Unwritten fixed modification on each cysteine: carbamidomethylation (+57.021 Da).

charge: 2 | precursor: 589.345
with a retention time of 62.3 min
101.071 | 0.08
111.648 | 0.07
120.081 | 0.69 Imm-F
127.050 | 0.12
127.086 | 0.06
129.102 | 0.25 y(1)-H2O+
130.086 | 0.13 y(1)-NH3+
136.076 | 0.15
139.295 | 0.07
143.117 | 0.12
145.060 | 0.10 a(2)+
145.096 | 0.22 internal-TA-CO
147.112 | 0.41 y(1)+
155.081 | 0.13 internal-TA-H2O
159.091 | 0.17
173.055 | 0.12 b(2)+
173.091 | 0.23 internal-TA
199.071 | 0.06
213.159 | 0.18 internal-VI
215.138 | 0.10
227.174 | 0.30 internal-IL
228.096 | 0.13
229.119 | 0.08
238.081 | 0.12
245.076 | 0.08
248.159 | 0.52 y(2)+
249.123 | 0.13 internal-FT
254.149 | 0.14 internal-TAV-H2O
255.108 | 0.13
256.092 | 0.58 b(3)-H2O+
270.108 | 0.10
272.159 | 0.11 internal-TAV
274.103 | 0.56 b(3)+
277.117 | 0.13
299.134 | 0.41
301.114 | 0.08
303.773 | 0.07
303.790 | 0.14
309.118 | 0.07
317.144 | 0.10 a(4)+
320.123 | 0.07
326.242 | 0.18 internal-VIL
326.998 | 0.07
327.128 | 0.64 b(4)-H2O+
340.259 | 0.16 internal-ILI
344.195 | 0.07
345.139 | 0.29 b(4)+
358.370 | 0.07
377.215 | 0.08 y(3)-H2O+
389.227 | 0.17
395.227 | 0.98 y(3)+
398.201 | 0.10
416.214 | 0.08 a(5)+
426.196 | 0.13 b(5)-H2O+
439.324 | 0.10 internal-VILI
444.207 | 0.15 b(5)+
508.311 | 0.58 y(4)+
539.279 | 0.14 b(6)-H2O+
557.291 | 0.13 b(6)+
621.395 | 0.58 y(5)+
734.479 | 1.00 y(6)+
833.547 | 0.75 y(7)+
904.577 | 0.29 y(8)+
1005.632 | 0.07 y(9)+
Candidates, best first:
* GDTAVILIFTK - very high, 99%
PTMs: none; Explained intensity: 78%; Bond coverage: 9 of 10; Measured neutral mass: 1176.675 Da; Peptide ends: one end was not made by the enzyme

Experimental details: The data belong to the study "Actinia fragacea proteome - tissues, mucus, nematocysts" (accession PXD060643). Species sampled: Actinia fragacea. The sample: extract: SDT buffer protein extract, trypsin digest. The digestion used trypsin. Fragmentation was carried out by HCD, with Q Exactive HF as the instrument.